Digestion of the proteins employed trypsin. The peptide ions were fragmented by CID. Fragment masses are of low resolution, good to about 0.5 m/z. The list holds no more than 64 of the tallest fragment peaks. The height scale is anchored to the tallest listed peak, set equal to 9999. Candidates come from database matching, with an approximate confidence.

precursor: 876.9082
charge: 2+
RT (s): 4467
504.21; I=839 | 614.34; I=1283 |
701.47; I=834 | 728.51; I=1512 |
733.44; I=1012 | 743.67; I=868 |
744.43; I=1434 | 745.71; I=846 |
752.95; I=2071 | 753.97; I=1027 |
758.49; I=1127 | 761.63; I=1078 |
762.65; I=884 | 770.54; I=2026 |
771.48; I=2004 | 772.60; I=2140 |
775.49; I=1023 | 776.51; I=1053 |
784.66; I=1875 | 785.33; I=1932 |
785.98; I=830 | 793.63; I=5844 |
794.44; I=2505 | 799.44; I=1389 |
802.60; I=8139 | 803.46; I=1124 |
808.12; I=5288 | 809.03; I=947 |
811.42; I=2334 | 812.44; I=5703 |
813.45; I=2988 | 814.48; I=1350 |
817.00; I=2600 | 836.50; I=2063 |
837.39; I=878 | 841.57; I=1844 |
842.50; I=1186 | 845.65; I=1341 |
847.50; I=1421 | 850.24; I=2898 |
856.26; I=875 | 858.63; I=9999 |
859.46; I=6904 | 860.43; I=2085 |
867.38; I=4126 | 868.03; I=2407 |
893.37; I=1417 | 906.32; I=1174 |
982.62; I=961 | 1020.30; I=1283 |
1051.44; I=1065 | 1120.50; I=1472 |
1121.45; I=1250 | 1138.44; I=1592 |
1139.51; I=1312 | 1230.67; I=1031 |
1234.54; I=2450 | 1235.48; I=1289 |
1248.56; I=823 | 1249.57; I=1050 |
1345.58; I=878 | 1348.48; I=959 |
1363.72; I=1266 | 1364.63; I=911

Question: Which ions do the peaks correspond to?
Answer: y6-H2O (614.34) | y7 (733.44) | b7 (775.49) | y14²⁺ (776.51) | y8 (847.50) | prec-H2O²⁺ (868.03) | b8 (906.32) | b9 (1020.30) | b11 (1234.54) | b11 M+1 (1235.48) | b12 (1348.48)

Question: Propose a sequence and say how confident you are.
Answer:
#1 NSKDDTNMNTINSSVL (confidence 95%)

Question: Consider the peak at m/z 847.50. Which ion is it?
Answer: The m/z 847.50 peak is y8, meaning the last 8 residues (NTINSSVL), charge 1+.

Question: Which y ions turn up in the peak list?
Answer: y7, y8 and y14.

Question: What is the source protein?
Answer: CWH43-like N-terminal domain-containing protein (A0A8W8NNE0), residues 305 to 320; it is shared, with other genes numbering 6.